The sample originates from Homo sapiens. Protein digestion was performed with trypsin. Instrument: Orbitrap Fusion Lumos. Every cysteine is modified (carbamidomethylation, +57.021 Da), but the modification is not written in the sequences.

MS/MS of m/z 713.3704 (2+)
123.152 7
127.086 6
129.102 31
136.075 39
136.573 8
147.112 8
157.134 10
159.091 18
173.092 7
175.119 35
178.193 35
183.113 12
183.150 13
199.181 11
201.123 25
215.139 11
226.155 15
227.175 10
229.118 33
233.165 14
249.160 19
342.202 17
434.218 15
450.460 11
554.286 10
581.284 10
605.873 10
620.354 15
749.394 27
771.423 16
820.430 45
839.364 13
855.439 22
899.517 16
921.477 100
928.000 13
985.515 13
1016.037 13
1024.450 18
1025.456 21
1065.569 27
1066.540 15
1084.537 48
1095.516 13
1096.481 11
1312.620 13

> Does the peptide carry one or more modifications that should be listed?
No modifications to list.

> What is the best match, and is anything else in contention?
LDLYTAEQAFVR
Confidence: 0.99

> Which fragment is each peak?
175.119 = y1 +R, 620.354 = y5, 749.394 = y6 +E, 820.430 = y7 +A, 921.477 = y8 +T, 1084.537 = y9 +Y, 229.118 = b2 +LD, 342.202 = b3 +L, 1066.540 = y9-H2O, 201.123 = a2, 173.092 = TA internal, 136.075 = imm Y

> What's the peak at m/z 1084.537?
m/z 1084.537 is assigned as y9, that is, the last 9 residues (YTAEQAFVR), charge 1+.

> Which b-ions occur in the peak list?
b2 and b3.

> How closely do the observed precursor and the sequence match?
The error is -2.6 ppm relative to the theoretical m/z of 713.3723.